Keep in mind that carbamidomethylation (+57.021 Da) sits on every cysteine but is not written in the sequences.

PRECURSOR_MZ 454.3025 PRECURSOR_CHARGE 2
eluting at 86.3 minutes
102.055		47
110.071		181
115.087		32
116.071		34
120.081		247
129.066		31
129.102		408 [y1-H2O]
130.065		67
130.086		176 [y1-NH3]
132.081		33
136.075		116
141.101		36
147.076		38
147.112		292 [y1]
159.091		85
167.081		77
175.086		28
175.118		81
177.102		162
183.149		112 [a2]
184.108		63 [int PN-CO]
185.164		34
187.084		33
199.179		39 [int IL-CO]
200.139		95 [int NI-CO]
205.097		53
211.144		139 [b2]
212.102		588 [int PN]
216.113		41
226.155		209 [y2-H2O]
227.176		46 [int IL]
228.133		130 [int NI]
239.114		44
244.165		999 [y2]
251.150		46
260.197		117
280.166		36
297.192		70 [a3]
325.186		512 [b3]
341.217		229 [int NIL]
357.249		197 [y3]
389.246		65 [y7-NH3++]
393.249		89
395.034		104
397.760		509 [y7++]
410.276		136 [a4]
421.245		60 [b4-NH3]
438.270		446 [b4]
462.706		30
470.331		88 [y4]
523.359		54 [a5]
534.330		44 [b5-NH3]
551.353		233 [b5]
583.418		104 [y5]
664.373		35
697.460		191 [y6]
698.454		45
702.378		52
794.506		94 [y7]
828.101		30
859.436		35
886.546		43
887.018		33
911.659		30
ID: IPNILIPK
Certainty: 99%
PTMs: none
Molecular formula: C44H78N10O10
Mass error: +0.2 ppm
Backbone bonds with an ion: 7 of 7
Protein: non-specific serine/threonine protein kinase (DASC09_019850, A0AAV5QI90)
Position in protein: 257-264
Residues whose order the peaks leave open: none

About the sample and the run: Species sampled: Saccharomycopsis capsularis. Experimental condition: strain: CBS7262; material: cells; time: vegetative growth, 3 days; medium: YPD agar. The digest was prepared with trypsin. Mass spectrometer Q Exactive, fragmentation HCD.